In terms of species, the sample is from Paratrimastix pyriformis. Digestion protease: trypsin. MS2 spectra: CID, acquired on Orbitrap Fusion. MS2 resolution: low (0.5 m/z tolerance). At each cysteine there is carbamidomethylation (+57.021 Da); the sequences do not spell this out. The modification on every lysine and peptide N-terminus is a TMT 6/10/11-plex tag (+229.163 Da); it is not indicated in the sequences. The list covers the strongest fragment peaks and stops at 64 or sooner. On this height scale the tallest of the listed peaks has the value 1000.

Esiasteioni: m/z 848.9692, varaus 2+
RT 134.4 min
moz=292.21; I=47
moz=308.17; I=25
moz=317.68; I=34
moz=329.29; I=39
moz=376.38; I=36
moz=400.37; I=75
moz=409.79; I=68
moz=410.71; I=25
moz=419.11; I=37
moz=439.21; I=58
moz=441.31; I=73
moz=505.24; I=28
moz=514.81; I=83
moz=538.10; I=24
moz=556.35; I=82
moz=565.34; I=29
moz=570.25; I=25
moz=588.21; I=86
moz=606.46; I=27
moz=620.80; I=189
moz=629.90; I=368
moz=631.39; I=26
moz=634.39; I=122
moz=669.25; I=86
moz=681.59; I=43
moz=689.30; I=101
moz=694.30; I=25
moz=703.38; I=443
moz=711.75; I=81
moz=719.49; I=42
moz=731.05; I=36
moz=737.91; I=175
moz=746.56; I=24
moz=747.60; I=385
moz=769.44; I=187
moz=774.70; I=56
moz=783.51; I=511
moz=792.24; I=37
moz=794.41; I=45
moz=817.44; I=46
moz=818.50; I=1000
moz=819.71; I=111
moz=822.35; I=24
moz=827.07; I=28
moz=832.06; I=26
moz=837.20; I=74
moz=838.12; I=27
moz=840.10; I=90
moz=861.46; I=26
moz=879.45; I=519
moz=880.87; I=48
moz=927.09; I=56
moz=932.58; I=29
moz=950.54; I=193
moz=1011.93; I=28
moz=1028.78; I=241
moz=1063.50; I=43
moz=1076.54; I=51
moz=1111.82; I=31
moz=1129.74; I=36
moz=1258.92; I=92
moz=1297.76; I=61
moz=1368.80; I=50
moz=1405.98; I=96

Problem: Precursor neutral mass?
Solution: 1695.924 Da, calculated as (m/z − 1.00728) × 2.

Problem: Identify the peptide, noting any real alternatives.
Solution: VAPHLAPITEFCL
Confidence: very strong, 99%

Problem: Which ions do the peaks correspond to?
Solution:
| m/z | ion |
|---|---|
| 292.21 | y(2) |
| 439.21 | y(3) |
| 669.25 | y(5) |
| 879.45 | y(7) |
| 950.54 | y(8) |
| 1063.50 | y(9) |
| 1297.76 | y(11) |
| 1368.80 | y(12) |
| 329.29 | b(1) |
| 400.37 | b(2) |
| 634.39 | b(4) |
| 747.60 | b(5) |
| 818.50 | b(6) |
| 1028.78 | b(8) |
| 514.81 | b(8)++ |
| 1129.74 | b(9) |
| 1258.92 | b(10) |
| 629.90 | b(10)++ |
| 1405.98 | b(11) |
| 703.38 | b(11)++ |
| 783.51 | b(12)++ |
| 861.46 | y(7)-H2O |
| 932.58 | y(8)-H2O |
| 1111.82 | b(9)-H2O |
| 606.46 | a(4) |
| 719.49 | a(5) |
| 840.10 | parent-H2O++ |

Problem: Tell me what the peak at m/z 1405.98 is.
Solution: Ion b(11) is the peak at m/z 1405.98: the first 11 residues (VAPHLAPITEF), charge 1+.

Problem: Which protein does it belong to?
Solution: Cullin-associated NEDD8-dissociated protein 1 (PAPYR_1660, A0ABQ8UUC3), residues 293 to 305.

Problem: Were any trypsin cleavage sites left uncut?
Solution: Missed cleavages: none.